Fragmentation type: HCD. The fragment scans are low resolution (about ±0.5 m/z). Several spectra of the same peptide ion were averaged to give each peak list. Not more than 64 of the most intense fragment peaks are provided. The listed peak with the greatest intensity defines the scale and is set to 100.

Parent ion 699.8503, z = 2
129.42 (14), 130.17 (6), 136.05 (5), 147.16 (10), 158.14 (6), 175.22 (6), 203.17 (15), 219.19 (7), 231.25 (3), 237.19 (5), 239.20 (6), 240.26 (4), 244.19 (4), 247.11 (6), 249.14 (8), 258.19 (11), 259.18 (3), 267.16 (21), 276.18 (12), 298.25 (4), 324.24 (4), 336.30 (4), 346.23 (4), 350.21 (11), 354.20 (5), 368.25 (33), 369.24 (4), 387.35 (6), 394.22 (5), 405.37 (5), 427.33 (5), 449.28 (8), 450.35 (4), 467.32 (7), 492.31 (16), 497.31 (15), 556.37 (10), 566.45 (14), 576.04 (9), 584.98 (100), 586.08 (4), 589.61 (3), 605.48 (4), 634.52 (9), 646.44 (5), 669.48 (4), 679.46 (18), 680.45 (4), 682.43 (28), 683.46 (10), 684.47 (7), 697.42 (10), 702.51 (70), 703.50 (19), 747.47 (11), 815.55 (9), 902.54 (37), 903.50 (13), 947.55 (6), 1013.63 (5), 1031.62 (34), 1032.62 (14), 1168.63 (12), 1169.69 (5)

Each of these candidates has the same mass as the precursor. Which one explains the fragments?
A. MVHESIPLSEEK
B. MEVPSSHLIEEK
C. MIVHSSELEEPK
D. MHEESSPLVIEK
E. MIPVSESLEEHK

MVHESIPLSEEK, labeled A.

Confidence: high
Identified fragments: 147.16 (y1), 276.18 (y2), 405.37 (y3), 492.31 (y4), 605.48 (y5), 702.51 (y6), 815.55 (y7), 902.54 (y8), 1031.62 (y9), 1168.63 (y10), 584.98 (y10^2), 634.52 (y11^2), 231.25 (b2), 368.25 (b3), 497.31 (b4), 697.42 (b6), 258.19 (y2-H2O), 387.35 (y3-H2O), 1013.63 (y9-H2O), 576.04 (y10-H2O^2), 350.21 (b3-H2O), 566.45 (b5-H2O), 679.46 (b6-H2O), 203.17 (a2), 556.37 (a5), 669.48 (a6), 369.24 (b3 iso1), 680.45 (b6-H2O iso1), 703.50 (y6 iso1), 903.50 (y8 iso1), 1032.62 (y9 iso1), 1169.69 (y10 iso1)